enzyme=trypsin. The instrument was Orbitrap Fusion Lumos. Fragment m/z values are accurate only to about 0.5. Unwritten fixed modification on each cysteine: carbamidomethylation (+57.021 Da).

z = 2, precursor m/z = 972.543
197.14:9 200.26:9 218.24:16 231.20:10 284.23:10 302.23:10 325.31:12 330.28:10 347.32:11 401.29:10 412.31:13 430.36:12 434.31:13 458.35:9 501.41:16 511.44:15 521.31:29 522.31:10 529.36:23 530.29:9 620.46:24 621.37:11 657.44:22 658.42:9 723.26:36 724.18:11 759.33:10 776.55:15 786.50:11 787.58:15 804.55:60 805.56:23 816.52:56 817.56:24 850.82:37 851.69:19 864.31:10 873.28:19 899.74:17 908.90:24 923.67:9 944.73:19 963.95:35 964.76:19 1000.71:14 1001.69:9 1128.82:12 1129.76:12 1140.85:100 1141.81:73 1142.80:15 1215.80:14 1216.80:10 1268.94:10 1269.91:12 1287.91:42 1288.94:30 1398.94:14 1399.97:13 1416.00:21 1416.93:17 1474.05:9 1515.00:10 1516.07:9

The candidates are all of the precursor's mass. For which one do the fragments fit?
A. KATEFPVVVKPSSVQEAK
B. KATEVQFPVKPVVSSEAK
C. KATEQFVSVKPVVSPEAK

The peptide is KATEVQFPVKPVVSSEAK (B). The counts of b and y ions that match are 9 for A, 22 for B and 14 for C.

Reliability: very high, 99%
Assignments:
218.24,y2
347.32,y3
434.31,y4
521.31,y5
620.46,y6
816.52,y8
944.73,y9
1140.85,y11
1287.91,y12
1416.00,y13
1515.00,y14
873.28,y16²⁺
908.90,y17²⁺
200.26,b2
430.36,b4
529.36,b5
657.44,b6
804.55,b7
1000.71,b9
1128.82,b10
330.28,y3-NH3
1269.91,y12-H2O
1398.94,y13-NH3
284.23,b3-NH3
412.31,b4-H2O
511.44,b5-H2O
786.50,b7-H2O
787.58,b7-NH3
501.41,a5
776.55,a7
864.31,b16²⁺ or y16-H2O²⁺
899.74,b17²⁺ or y17-H2O²⁺
963.95,p-H2O²⁺
522.31,y5 13C
530.29,b5 13C
621.37,y6 13C
658.42,b6 13C
805.56,b7 13C
817.56,y8 13C
1001.69,b9 13C
1141.81,y11 13C
1288.94,y12 13C
1399.97,y13-NH3 13C
1416.93,y13 13C
1516.07,y14 13C